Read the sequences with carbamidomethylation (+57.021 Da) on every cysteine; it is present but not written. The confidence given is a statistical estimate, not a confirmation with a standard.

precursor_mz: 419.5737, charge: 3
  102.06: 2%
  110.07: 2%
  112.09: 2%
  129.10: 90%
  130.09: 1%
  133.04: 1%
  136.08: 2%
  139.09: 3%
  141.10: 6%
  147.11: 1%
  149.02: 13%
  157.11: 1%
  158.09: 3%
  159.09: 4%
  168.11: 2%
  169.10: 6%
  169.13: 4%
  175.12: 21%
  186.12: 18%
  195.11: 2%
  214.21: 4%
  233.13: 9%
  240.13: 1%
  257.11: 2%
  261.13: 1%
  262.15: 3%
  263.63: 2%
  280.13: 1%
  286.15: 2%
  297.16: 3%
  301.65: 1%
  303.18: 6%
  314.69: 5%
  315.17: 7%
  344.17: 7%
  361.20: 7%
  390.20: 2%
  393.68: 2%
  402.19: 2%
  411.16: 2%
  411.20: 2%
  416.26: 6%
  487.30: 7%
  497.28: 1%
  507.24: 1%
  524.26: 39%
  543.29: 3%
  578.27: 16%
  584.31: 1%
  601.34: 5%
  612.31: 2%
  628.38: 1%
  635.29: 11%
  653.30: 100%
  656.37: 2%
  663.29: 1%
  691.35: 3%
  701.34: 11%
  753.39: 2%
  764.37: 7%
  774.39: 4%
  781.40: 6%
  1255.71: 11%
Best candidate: KREELNALQR
Assignment confidence: fairly high, 90%
Runners-up: none
Modifications: none
Elemental formula: C52H93N19O17
Calculated monoisotopic mass: 1255.6997 Da
Error: -0.3 ppm
Intensity explained: 14%
Bonds covered: 6 of 9
Order taken from the database: K1-E4
Assigned peaks:
| m/z | ion |
|---|---|
| 102.06 | imm E |
| 112.09 | imm R-NH3 |
| 157.11 | y1-H2O |
| 158.09 | y1-NH3 |
| 175.12 | y1 |
| 263.63 | b4-NH3++ |
| 286.15 | y2-NH3 |
| 303.18 | y2 |
| 416.26 | y3 |
| 487.30 | y4 |
| 543.29 | b4 |
| 584.31 | y5-NH3 |
| 601.34 | y5 |
| 628.38 | a5 |
| 656.37 | b5 |
| 753.39 | b6-NH3 |

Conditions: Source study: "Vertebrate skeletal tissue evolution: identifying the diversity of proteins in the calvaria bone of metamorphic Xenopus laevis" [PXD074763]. Species of origin: Xenopus laevis. Sample conditions: material: calvaria bone (frontoparietal); time: stage NF60 (metamorphic tadpole). Protease: trypsin. Mass spectrometer used: Q Exactive HF-X. Fragment peaks have been charge-reduced to 1+ wherever their charge could be determined.